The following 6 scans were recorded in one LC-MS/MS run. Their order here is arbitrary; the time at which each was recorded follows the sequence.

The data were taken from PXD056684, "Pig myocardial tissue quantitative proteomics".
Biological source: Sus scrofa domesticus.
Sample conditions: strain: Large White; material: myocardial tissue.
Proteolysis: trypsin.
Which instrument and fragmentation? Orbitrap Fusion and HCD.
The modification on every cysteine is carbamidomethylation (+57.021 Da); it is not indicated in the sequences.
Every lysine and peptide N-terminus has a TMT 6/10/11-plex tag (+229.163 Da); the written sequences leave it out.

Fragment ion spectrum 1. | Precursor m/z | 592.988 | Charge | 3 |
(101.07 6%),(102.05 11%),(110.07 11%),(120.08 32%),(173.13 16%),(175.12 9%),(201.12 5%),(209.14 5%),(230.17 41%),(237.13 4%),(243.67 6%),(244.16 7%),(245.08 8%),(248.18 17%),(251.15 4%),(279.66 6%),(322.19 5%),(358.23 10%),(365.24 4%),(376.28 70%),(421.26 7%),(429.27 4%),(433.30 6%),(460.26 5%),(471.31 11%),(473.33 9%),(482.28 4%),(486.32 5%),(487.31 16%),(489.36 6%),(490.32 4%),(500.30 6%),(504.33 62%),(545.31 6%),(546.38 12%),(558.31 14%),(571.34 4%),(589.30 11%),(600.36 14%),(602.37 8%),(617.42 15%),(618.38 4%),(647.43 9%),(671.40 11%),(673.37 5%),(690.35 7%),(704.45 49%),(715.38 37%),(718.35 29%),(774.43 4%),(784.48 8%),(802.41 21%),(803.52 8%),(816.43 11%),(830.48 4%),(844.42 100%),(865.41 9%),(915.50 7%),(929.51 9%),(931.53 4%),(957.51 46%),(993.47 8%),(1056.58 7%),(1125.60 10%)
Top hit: TEEEFQLLHVFR (99%)
Fragment assignments:
- 175.12: y1
- 322.19: y2
- 421.26: y3
- 558.31: y4
- 279.66: y4++
- 671.40: y5
- 784.48: y6
- 460.26: b2
- 589.30: b3
- 718.35: b4
- 865.41: b5
- 993.47: b6
- 690.35: a4
- 101.07: Imm-Q
- 102.05: Imm-E
- 110.07: Imm-H
- 120.08: Imm-F
- 230.17: intact tag
Probably mixed in: TSIAIDTIINQK [z=3] - y1 376.28, y2 504.33, b4 602.37, y3 618.38, b6 830.48, b7 931.53
tR = 147.0 min

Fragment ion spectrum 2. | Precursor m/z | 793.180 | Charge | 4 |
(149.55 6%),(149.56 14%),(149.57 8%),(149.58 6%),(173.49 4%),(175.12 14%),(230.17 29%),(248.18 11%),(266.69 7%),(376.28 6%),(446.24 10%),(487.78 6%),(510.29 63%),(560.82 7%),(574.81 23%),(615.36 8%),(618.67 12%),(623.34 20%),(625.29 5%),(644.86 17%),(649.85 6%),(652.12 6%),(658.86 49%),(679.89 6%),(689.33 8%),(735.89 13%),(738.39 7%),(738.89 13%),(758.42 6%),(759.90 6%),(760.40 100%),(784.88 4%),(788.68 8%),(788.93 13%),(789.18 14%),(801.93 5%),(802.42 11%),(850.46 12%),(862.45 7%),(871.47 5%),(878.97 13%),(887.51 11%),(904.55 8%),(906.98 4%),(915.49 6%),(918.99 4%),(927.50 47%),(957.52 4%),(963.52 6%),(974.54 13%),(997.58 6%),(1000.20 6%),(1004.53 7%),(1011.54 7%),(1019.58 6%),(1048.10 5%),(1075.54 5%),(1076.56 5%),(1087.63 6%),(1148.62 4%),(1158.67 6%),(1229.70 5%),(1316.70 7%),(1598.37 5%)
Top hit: TDKTDEPAPGPSSAQAALSPEEKR (99%)
Fragment assignments:
- 175.12: y1
- 266.69: y2++
- 887.51: y5
- 974.54: y6
- 487.78: y6++
- 1087.63: y7
- 1158.67: y8
- 1229.70: y9
- 615.36: y9++
- 758.42: y12++
- 801.93: y13++
- 850.46: y14++
- 878.97: y15++
- 927.50: y16++
- 618.67: y16+++
- 1011.54: y18++
- 446.24: b2
- 904.55: b4
- 1019.58: b5
- 510.29: b5++
- 1148.62: b6
- 574.81: b6++
- 623.34: b7++
- 1316.70: b8
- 658.86: b8++
- 735.89: b10++
- 906.98: b14++
- 957.52: y6-NH3
- 918.99: y16-NH3++
- 649.85: b8-H2O++
- 862.45: b13-H2O++
- 788.68: precursor-H2O++++
- 788.93: precursor-NH3++++
- 230.17: intact tag
- 789.18: precursor-NH3++++ M+1
tR = 57.0 min

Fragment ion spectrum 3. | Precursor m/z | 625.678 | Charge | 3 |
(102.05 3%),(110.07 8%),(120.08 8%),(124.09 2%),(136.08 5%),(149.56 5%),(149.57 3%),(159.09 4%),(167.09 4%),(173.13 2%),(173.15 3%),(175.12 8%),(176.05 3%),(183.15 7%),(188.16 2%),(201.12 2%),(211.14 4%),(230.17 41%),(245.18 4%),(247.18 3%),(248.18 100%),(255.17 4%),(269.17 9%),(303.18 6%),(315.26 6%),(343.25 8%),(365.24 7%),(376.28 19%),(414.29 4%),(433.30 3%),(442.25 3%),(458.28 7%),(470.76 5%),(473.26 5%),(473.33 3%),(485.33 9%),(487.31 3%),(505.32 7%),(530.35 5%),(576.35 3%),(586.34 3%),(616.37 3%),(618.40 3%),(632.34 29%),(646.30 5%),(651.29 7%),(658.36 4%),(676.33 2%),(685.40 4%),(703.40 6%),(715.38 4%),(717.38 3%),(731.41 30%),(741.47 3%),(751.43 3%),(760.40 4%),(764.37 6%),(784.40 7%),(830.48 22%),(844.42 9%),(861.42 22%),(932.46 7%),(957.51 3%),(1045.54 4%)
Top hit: SVTDVVIAPLCTSAGR (99%)
Fragment assignments:
- 175.12: y1
- 303.18: y3
- 651.29: y6
- 764.37: y7
- 861.42: y8
- 932.46: y9
- 1045.54: y10
- 632.34: b4
- 731.41: b5
- 830.48: b6
- 230.17: intact tag
tR = 148.1 min

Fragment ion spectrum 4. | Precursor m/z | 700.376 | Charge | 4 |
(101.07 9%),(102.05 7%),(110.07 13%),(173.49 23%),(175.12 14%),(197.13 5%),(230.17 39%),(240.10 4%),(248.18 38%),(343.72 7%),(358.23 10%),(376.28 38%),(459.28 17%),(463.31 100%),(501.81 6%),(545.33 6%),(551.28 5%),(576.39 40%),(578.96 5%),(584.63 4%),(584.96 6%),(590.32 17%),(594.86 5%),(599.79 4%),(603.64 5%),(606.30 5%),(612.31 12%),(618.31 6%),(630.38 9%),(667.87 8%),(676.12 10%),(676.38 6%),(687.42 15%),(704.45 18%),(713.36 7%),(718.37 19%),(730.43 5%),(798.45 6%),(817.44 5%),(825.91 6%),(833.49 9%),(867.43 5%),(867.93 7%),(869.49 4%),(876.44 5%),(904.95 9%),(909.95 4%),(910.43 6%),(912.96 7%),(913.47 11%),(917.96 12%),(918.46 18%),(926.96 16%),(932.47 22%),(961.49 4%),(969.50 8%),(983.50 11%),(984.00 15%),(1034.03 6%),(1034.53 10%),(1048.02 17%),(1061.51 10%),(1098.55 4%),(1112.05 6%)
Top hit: QTMQVDEHARPQTTLEQLSK (99%)
Fragment assignments:
- 376.28: y1
- 463.31: y2
- 576.39: y3
- 704.45: y4
- 833.49: y5
- 869.49: y13++
- 358.23: b1
- 459.28: b2
- 590.32: b3
- 718.37: b4
- 817.44: b5
- 932.47: b6
- 1061.51: b7
- 599.79: b8++
- 713.36: b10++
- 825.91: b12++
- 876.44: b13++
- 584.63: b13+++
- 926.96: b14++
- 618.31: b14+++
- 983.50: b15++
- 1048.02: b16++
- 1112.05: b17++
- 687.42: y4-NH3
- 343.72: y4-H2O++
- 867.43: b13-H2O++
- 917.96: b14-H2O++
- 101.07: Imm-Q
- 102.05: Imm-E
- 110.07: Imm-H
- 230.17: intact tag
- 584.96: b13+++ M+1
- 867.93: b13-H2O++ M+1
- 918.46: b14-H2O++ M+1
- 984.00: b15++ M+1
tR = 67.1 min

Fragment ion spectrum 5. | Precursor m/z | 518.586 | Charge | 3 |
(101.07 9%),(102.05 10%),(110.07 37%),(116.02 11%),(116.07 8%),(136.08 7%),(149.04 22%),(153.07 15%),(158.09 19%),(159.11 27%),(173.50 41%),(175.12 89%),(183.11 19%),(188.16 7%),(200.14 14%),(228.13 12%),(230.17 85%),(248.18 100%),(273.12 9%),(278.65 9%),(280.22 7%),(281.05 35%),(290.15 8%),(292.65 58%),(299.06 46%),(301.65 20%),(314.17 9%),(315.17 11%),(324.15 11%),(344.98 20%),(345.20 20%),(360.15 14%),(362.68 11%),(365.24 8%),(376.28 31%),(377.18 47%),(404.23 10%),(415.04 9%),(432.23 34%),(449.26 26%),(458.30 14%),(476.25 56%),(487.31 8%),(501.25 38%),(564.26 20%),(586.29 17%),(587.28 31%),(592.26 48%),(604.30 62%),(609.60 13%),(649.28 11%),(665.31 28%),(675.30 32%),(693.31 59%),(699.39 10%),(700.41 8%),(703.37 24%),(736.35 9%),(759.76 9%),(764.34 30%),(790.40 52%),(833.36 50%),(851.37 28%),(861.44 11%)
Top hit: DSCTASVQVSDR (99%)
Fragment assignments:
- 175.12: y1
- 290.15: y2
- 377.18: y3
- 476.25: y4
- 604.30: y5
- 703.37: y6
- 790.40: y7
- 861.44: y8
- 345.20: b1
- 432.23: b2
- 592.26: b3
- 693.31: b4
- 764.34: b5
- 851.37: b6
- 158.09: y1-NH3
- 273.12: y2-NH3
- 360.15: y3-NH3
- 586.29: y5-H2O
- 587.28: y5-NH3
- 675.30: b4-H2O
- 833.36: b6-H2O
- 404.23: a2
- 564.26: a3
- 665.31: a4
- 736.35: a5
- 200.14: int(VQ-CO)
- 228.13: int(VQ)
- 315.17: int(SVQ)
- 101.07: Imm-Q
- 230.17: intact tag
tR = 24.4 min

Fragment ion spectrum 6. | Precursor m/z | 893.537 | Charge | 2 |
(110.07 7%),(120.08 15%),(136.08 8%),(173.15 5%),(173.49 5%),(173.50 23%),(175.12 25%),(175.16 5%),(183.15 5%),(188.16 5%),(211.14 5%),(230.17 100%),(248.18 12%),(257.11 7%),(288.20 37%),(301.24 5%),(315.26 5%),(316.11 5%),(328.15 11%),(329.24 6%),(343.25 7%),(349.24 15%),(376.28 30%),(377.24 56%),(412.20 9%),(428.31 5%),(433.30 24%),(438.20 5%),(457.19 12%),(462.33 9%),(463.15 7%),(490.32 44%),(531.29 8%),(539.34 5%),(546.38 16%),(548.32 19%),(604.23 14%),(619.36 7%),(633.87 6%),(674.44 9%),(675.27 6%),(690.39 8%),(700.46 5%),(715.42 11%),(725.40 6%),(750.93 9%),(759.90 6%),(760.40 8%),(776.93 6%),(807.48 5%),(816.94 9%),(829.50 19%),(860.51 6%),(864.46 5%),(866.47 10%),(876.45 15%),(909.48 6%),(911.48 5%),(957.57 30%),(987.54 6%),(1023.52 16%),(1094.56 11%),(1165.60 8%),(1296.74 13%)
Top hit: FLPLEPWQIGK (99%)
Fragment assignments:
- 376.28: y1
- 433.30: y2
- 546.38: y3
- 674.44: y4
- 860.51: y5
- 957.57: y6
- 1296.74: y9
- 377.24: b1
- 490.32: b2
- 700.46: b4
- 829.50: b5
- 349.24: a1
- 462.33: a2
- 412.20: int(PWQ)
- 120.08: Imm-F
- 230.17: intact tag
tR = 235.6 min